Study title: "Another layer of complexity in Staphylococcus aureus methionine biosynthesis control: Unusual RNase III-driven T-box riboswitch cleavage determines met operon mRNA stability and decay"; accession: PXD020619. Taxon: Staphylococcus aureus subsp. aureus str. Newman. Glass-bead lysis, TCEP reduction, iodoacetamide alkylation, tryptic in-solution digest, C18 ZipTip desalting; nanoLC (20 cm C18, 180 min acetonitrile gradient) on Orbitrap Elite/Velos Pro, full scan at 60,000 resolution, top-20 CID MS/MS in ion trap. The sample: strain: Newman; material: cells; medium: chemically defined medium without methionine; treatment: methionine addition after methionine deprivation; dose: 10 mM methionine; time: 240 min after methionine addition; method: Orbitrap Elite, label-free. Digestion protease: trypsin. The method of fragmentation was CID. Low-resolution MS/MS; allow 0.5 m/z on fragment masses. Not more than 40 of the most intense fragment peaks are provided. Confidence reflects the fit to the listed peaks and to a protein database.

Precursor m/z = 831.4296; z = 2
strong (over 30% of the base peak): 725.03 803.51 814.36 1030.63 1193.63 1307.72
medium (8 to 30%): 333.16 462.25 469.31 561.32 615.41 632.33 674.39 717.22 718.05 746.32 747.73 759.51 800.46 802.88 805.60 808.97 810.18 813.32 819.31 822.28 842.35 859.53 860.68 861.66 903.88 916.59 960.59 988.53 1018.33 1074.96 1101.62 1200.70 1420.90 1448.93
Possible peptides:
1) [Carbamidomethyl]-SPINYNLELVESAR (confidence 85%)
Modifications: carbamidomethylation on the N-terminus
Elemental formula: C72H116N20O25
Precursor error: +1.6 ppm
Explained intensity: 50%
Protein's organism: Staphylococcus aureus
Observed mass: 1660.845 Da
Order taken from the database: S12-R14
Fragment ions: {"333.16": "y3", "462.25": "y4", "469.31": "b4", "561.32": "y5", "615.41": "b5-NH3", "632.33": "b5", "674.39": "y6", "746.32": "b6", "759.51": "y13 2+", "803.51": "y7", "859.53": "b7", "916.59": "y8", "988.53": "b8", "1030.63": "y9", "1101.62": "b9", "1193.63": "y10", "1200.70": "b10", "1307.72": "y11", "1420.90": "y12"}